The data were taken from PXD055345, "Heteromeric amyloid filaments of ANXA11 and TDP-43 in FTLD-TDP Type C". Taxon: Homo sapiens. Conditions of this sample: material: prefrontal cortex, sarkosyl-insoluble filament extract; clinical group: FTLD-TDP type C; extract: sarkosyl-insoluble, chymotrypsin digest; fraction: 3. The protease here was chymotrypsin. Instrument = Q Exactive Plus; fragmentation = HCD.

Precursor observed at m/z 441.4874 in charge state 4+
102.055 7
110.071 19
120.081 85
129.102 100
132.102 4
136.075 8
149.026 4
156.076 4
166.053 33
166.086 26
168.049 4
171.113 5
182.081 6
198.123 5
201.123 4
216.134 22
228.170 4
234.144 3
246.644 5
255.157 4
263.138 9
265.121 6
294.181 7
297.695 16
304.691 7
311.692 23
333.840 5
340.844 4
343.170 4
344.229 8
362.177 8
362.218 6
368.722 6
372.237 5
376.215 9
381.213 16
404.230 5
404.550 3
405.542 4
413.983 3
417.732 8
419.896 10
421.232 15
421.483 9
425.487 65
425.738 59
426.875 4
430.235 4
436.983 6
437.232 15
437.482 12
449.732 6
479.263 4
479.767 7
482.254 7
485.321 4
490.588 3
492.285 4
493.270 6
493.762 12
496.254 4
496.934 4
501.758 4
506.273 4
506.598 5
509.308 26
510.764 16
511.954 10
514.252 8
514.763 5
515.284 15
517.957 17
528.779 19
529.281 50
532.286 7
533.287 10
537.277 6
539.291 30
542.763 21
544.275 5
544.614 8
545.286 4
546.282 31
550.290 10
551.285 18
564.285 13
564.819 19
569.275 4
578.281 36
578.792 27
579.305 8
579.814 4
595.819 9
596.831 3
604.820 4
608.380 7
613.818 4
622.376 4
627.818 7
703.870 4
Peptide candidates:
* RSKLHEM[+15.9949]EGAVKSKF [0.99]
PTMs: oxidation on M7 | Calculated monoisotopic mass: 1761.9196 Da | Mass error: +0.5 ppm | Cleavages seen: 12 of 14 | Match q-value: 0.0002 | Protein match: Myosin-11 (MYH11, P35749) | Organism: Homo sapiens
Marked peaks:
166.09	y1
294.18	y2
381.21	y3
509.31	y4
255.16	y4++
608.38	y5
304.69	y5++
368.72	y7++
426.88	y11+++
372.24	b3
485.32	b4
622.38	b5
311.69	b5++
376.22	b6++
449.73	b7++
514.25	b8++
343.17	b8+++
542.76	b9++
362.18	b9+++
578.28	b10++
627.82	b11++
490.59	b13+++
533.29	b14+++
492.29	y4-NH3
246.64	y4-NH3++
569.28	b10-H2O++
425.49	parent-CH4SO++++
436.98	parent-H2O++++
437.23	parent-NH3++++
344.23	int. KSK
102.06	imm(E)
110.07	imm(H)
120.08	imm(F)
425.74	parent-CH4SO++++ iso1
437.48	parent-NH3++++ iso1